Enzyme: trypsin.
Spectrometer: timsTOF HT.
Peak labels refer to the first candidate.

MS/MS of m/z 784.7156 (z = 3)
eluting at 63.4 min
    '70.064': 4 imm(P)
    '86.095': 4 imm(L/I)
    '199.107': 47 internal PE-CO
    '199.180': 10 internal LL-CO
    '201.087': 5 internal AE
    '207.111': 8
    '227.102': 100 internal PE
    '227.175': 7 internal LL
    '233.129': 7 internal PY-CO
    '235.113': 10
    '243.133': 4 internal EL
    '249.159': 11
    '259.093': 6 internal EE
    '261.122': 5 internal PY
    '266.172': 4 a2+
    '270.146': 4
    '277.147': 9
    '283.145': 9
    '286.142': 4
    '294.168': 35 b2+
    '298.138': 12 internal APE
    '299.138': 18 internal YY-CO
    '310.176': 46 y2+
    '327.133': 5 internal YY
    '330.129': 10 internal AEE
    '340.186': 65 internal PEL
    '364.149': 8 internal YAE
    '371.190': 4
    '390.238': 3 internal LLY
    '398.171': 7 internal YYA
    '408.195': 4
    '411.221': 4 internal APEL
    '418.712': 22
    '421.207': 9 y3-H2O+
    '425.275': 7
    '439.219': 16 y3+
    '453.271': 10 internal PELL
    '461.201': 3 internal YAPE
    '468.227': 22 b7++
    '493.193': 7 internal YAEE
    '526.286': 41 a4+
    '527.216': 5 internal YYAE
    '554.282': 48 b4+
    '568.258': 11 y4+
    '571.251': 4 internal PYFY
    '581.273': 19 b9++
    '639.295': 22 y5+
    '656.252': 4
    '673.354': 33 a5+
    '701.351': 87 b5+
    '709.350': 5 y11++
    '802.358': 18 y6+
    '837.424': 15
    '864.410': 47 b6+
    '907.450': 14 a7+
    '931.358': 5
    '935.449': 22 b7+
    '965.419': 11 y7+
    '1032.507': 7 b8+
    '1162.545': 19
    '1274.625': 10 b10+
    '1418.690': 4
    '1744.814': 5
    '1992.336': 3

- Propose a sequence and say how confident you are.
  RHPYFYAPELLYYAEEYK - 0.99

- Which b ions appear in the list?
  b2, b4, b5, b6, b7, b8, b9 and b10.

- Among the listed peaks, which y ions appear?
  y2, y3, y4, y5, y6, y7 and y11.